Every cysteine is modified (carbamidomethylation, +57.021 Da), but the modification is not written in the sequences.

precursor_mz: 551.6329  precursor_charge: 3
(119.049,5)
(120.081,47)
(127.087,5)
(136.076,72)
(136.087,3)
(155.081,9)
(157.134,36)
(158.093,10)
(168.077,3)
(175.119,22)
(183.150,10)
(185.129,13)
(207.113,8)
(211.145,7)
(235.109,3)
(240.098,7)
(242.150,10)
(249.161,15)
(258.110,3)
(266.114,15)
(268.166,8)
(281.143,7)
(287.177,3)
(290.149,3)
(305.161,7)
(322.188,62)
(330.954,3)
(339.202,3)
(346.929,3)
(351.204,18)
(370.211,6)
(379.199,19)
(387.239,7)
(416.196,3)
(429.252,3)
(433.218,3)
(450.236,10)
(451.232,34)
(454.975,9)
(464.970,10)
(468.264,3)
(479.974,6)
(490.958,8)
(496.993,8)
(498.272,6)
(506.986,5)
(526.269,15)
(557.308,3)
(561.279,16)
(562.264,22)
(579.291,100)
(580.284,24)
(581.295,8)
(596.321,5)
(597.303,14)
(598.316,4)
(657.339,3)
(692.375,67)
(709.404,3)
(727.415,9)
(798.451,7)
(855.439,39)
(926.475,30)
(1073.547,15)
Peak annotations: 175.119 (y1 +R), 322.188 (y2 +F), 451.232 (y3 +E), 579.291 (y4 +Q), 290.149 (y4²⁺), 692.375 (y5 +I), 855.439 (y6 +Y), 926.475 (y7 +A), 1073.547 (y8 +F), 185.129 (b2 +AL), 370.211 (b4 +QG), 727.415 (b7 +PLF), 798.451 (b8 +A), 158.093 (y1-NH3), 305.161 (y2-NH3), 433.218 (y3-H2O), 561.279 (y4-H2O), 562.264 (y4-NH3), 281.143 (y4-H2O²⁺), 450.236 (b5-NH3), 709.404 (b7-H2O), 157.134 (a2), 127.087 (GP-CO internal), 155.081 (GP internal), 183.150 (PL-CO internal), 207.113 (AY-CO internal), 211.145 (PL internal), 235.109 (AY internal), 240.098 (QE-H2O internal), 242.150 (LQ internal), 258.110 (QE internal), 268.166 (GPL internal), 429.252 (PLFA internal), 120.081 (F immonium), 136.076 (Y immonium)
Shortlist:
1. ALQGPLFAYIQEFR (0.99)
PTMs: none
Formula: C79H117N19O20
Calculated monoisotopic mass: 1651.8722 Da
Explained intensity: 76%
Cleavages seen: 10 of 13
Source protein: Arrestin domain-containing protein 3 (ARRDC3, Q96B67)
Protein positions: 374-387

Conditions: Taxonomy: Homo sapiens. The digestion used trypsin. Tandem mass spectra were obtained by HCD.